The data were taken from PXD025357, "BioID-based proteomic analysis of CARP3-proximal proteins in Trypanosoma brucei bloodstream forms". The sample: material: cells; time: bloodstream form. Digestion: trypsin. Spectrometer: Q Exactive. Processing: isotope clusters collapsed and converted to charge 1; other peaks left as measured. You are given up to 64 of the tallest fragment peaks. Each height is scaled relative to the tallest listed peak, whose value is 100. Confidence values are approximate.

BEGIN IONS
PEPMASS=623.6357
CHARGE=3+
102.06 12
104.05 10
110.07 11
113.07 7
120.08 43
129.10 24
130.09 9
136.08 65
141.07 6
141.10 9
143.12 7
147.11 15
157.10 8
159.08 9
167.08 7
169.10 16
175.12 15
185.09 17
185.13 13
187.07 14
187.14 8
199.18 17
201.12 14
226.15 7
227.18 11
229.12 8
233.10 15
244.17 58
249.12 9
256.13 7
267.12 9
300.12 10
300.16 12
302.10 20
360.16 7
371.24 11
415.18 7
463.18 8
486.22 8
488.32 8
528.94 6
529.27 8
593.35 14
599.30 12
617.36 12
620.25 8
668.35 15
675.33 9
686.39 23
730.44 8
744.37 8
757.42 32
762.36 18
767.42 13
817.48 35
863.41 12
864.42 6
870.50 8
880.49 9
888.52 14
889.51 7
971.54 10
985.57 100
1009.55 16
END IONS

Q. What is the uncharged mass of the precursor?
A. With 1.00728 as the proton mass, (m/z − 1.00728) × 3 = 1867.885 Da.

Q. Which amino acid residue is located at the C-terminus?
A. The residue is lysine (K).

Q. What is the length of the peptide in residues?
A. 18 amino acid residues.

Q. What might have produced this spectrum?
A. ADDLALIMYTSGTTGDPK (very strong, 99%)

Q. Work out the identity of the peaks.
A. immonium Y 136.08, y2 244.17, y1-H2O 129.10, b3 302.10, y8 762.36, y1 147.11, b2 187.07, internal DLA 300.16, b6 599.30, y9 863.41, immonium M 104.05, y1-NH3 130.09, a2 159.08, y7 675.33, b5 486.22, y2-H2O 226.15, b4 415.18

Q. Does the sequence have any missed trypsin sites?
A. It has none.

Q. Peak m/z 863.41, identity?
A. Peak m/z 863.41 -> y9: the last 9 residues (TSGTTGDPK), charge 1+.

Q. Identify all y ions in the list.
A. y1, y2, y7, y8 and y9.